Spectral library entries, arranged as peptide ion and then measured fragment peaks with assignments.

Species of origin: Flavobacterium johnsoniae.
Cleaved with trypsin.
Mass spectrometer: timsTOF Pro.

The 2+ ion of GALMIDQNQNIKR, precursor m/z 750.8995
287.0678, 2
303.2119, 3 [y2]
345.1956, 5
373.1551, 4
375.1797, 2
416.2319, 2
416.2955, 6 [y3]
486.2842, 5
488.2172, 7 [int MIDQ]
602.3090, 5
630.3242, 5 [y10++]
632.3302, 5
654.8376, 4 [b12-H2O++]
659.4001, 3
678.3612, 4 [y11-NH3++]
687.3750, 8
687.8678, 3
713.3207, 2
727.4095, 3
734.8425, 2
742.3932, 6 [p-NH3++]
753.6902, 2
754.2555, 2
772.4396, 6 [y6]
883.4788, 2 [y7-NH3]
900.4915, 3 [y7]
900.5179, 3
948.4739, 2
957.4487, 2
999.5248, 2
1015.5242, 16 [y8]
1112.5703, 3
1113.6058, 2
1128.5946, 3 [y9]
1128.6265, 2
1130.6223, 2
1183.5459, 3
1240.6121, 2
1243.8826, 5
1500.7856, 100 [p]
Chance of being right: 99%